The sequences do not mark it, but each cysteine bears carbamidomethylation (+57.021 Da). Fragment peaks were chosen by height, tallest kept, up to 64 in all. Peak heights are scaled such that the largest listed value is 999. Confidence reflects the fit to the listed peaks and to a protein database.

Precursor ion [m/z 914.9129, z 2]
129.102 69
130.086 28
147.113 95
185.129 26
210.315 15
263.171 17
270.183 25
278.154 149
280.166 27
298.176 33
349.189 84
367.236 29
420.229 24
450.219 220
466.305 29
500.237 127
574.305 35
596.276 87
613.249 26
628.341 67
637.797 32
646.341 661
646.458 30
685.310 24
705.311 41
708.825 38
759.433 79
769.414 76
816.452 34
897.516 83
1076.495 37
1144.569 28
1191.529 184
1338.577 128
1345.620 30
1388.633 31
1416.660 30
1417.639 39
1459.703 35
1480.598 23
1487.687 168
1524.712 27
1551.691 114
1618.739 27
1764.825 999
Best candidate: LAEQAERYDDM(ox)AAAMK
Assignment confidence: 99%
Molecular formula: C75H121N21O28S2 | Calculated mass: 1827.8131 Da | Error: -1.0 ppm | Explained intensity: 31% | Bonds covered: 8 of 15
Fragment assignments:
* 1191.529 = b10
* 1487.687 = b14-CH4SO
* 278.154 = y2
* 1338.577 = b11
* 1551.691 = b14
* 147.113 = y1
* 596.276 = b10^2
* 349.189 = y3
* 129.102 = y1-H2O
* 705.311 = b12^2
* 1076.495 = b9
* 574.305 = y6-CH4SO
* 130.086 = y1-NH3
* 185.129 = b2
* 685.310 = y12-H2O^2
* 420.229 = y4

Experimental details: The study's record names Spodoptera frugiperda and Trichoplusia ni. Recorded for this sample: strain: High Five; material: cells; extract: tryptic peptides, high pH reversed-phase prefractionated; method: MaxQuant Andromeda peak list, HCD FTMS. The digesting enzyme was trypsin. These are deconvoluted peaks, so an ion of higher charge, the precursor included, can appear at its 1+ m/z.